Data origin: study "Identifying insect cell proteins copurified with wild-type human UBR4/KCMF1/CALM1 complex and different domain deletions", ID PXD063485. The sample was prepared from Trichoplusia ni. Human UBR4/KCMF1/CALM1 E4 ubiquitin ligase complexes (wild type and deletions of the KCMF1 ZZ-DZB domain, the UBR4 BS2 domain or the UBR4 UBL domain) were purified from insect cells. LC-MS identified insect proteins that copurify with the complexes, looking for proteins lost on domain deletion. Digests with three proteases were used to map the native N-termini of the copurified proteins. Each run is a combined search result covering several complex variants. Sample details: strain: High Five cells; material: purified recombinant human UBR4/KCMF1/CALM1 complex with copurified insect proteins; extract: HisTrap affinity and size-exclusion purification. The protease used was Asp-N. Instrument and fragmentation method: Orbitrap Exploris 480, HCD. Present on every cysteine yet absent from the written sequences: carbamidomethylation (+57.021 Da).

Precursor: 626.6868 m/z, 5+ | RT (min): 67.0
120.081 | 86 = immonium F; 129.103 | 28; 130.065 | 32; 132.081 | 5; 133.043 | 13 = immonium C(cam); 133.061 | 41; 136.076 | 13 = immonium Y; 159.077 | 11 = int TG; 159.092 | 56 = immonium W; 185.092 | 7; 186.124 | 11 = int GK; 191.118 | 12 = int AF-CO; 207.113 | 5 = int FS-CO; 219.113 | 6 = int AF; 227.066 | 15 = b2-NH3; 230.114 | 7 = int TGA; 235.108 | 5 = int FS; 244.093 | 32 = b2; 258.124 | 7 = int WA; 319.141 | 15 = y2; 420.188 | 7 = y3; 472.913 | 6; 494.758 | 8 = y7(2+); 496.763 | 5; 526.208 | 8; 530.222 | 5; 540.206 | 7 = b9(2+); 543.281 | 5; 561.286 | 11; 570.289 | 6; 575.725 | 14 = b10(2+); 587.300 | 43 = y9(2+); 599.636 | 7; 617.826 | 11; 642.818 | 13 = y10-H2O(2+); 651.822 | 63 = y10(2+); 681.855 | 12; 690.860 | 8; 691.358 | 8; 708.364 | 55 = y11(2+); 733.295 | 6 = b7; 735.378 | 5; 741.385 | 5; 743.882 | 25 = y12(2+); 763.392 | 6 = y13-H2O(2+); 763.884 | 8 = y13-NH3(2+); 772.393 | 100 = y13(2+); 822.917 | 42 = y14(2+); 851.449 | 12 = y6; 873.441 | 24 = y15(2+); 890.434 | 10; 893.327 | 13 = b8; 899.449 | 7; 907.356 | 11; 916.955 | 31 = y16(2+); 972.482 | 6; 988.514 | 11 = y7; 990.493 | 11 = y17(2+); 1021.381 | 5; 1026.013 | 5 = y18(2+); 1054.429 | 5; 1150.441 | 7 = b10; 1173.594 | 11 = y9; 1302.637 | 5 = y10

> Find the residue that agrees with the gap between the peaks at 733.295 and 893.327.
The step is 160.032; cysteine (C) with carbamidomethylation has residue mass 160.031 and matches it.

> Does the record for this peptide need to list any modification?
No, nothing to report.

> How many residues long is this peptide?
The peptide is 27 residues long.

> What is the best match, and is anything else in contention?
DQGKCGSCWAFSTTGALEGQHFRKTHY
Match confidence: 0.99
Lower-ranked matches: none found

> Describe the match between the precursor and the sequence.
m/z calculated: 626.6869. Resulting error: -0.2 ppm.

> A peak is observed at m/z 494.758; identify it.
Assignment for m/z 494.758: y7(2+), i.e. the last 7 residues (HFRKTHY), charge 2+.